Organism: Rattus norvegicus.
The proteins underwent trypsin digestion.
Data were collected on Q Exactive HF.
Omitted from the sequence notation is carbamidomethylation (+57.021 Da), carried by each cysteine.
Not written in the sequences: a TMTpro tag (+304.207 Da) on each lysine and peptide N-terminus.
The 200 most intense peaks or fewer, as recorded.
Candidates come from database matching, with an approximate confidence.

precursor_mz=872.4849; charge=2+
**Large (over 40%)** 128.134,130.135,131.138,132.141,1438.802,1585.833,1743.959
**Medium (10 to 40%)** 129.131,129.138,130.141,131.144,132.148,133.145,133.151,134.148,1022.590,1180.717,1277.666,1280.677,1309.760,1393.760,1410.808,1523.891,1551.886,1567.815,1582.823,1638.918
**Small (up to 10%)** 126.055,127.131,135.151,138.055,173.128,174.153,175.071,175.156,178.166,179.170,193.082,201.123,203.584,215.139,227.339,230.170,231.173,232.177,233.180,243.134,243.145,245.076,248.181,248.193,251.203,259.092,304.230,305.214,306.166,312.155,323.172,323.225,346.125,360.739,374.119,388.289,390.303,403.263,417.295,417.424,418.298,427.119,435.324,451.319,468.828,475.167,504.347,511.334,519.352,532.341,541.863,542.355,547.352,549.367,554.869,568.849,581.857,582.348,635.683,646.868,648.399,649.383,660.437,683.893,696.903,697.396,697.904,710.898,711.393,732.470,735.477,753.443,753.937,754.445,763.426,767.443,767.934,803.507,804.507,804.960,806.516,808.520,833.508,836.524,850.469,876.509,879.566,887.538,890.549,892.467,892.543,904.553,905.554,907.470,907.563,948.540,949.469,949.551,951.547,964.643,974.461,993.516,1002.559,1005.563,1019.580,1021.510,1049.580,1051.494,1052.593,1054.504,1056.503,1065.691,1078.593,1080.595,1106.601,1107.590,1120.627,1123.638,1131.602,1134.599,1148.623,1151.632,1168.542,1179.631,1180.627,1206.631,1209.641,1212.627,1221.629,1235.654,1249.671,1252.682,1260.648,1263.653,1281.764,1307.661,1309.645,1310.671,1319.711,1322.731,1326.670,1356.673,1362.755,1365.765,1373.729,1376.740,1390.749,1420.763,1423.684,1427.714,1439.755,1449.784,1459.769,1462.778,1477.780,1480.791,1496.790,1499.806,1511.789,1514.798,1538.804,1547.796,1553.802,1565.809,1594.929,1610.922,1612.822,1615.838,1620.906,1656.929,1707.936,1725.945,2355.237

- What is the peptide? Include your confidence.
  LNKTDEEISS
Confidence in the match: near certain, 99%
Close rivals: -

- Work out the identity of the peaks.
  127.131 tag reporter, 128.134 tag reporter, 129.131 tag reporter, 129.138 tag reporter, 130.135 tag reporter, 130.141 tag reporter, 131.138 tag reporter, 131.144 tag reporter, 132.141 tag reporter, 132.148 tag reporter, 133.145 tag reporter, 133.151 tag reporter, 134.148 tag reporter, 135.151 tag reporter, 175.071 y_2-H2O, 193.082 y_2, 305.214 cleaved tag, 306.166 y_3, 346.125 internal TDE, 374.119 internal DEE, 390.303 a_1, 418.298 b_1, 475.167 internal TDEE, 504.347 a_2, 532.341 b_2, 581.857 b_5-H2O++, 582.348 b_5-NH3++, 646.868 b_6-NH3++, 648.399 internal NKT, 649.383 internal KTD, 710.898 b_7-H2O++, 763.426 internal NKTD, 767.443 b_8-H2O++, 767.934 b_8-NH3++, 964.643 b_3, 1065.691 b_4, 1180.717 b_5, 1212.627 y_8, 1281.764 a_6, 1309.645 y_9-NH3, 1309.760 b_6, 1326.670 y_9, 1410.808 a_7, 1438.802 b_7, 1523.891 a_8, 1551.886 b_8, 1610.922 a_9, 1620.906 b_9-H2O, 1638.918 b_9, 1743.959 parent

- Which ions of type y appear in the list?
  y2, y3, y8 and y9.

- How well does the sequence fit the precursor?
  That is an error of +0.3 ppm, since the calculated m/z is 872.4846.

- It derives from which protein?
  Syntaxin-binding protein 1 (Stxbp1, P61765), residues 585 to 594.

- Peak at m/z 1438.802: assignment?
  The peak at m/z 1438.802 is assigned to b_7, which represents the first 7 residues (LNKTDEE), charge 1+.